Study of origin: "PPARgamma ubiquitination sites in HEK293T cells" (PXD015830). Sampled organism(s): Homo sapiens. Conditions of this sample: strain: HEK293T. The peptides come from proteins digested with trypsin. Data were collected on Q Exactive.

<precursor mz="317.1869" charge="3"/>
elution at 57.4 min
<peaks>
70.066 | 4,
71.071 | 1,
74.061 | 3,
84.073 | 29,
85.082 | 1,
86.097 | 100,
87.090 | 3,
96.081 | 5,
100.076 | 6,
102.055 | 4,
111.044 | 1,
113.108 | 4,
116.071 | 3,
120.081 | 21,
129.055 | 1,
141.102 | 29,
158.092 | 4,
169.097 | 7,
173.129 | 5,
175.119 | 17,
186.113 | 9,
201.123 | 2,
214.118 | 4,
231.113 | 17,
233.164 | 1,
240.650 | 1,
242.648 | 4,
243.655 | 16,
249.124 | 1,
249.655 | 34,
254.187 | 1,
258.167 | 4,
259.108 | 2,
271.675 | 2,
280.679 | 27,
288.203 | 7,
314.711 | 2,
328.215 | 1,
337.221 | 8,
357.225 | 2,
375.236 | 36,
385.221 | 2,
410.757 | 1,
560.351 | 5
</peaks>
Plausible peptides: {"EFLK(+57.02)SLR": "90%"}
Modified residues: carbamidomethylation on K4 | Elemental formula: C43H72N12O12 | Explained intensity: 56% | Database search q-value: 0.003 | Residues whose order the peaks leave open: none
Identified fragments:
- 86.097: imm(L/I)
- 375.236: y3
- 280.679: y4²⁺
- 120.081: imm(F)
- 175.119: y1
- 337.221: y5²⁺
- 288.203: y2
- 560.351: y4
- 173.129: internal-SL-CO
- 158.092: y1-NH3
- 102.055: a1
- 259.108: b2-H2O
- 201.123: internal-SL
- 271.675: y4-H2O²⁺
- 357.225: y3-H2O
- 249.124: a2
- 328.215: y5-H2O²⁺
- 410.757: y6²⁺